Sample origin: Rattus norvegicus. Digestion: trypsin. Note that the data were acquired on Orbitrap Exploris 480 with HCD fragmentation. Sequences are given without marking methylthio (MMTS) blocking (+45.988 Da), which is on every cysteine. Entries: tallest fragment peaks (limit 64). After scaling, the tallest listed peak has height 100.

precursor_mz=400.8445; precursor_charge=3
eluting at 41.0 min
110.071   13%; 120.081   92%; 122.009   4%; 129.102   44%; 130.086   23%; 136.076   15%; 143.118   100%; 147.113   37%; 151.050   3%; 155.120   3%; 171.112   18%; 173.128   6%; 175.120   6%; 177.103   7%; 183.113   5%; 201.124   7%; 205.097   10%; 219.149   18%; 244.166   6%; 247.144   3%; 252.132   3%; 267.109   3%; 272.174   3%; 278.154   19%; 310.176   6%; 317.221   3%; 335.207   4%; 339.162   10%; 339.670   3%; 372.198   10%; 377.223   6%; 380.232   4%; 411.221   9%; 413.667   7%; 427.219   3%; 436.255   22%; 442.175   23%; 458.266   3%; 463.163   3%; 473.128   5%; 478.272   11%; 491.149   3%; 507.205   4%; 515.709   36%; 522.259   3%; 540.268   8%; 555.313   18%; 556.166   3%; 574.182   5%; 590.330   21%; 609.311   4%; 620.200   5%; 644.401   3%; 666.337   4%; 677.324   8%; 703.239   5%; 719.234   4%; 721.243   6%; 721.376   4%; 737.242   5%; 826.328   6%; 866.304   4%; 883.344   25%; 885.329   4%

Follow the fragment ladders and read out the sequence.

With a charge of 3+, the precursor at m/z 400.8445 amounts to 1199.512 Da as a neutral molecule.

The y series goes from the C-terminus, and its starting value is water plus a proton (19.018):
y1 147.113: +128.095 = K
y2 310.176: +163.063 = Y
y3 411.221: +101.045 = T
y4 540.268: +129.047 = E
y5 677.324: +137.056 = H
y6 826.328: +149.004 = C(+45.99)
y7 883.344: +57.016 = G
Remaining mass between the last y ion and MH+: 317.17 = a gap of unknown composition

So far the sequence reads [317.17]GCHETYK, with masses in place of the unread parts.

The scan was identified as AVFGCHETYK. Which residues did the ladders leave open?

AVF weighs 317.174, for the gap of 317.17.
Calculated mass 1199.510 Da; observed 1199.512 Da.

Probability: 99%
Peak assignments:
* 110.071 = immonium H
* 120.081 = immonium F
* 129.102 = y1-H2O+
* 130.086 = y1-NH3+
* 136.076 = immonium Y
* 143.118 = a2+
* 147.113 = y1+
* 171.112 = b2+
* 177.103 = internal FG-CO
* 205.097 = internal FG
* 219.149 = internal VF-CO
* 247.144 = internal VF
* 267.109 = internal HE
* 310.176 = y2+
* 339.162 = y5++
* 411.221 = y3+
* 413.667 = y6++
* 442.175 = y7++
* 473.128 = internal GCHE
* 515.709 = y8++
* 522.259 = y4-H2O+
* 540.268 = y4+
* 677.324 = y5+
* 826.328 = y6+
* 883.344 = y7+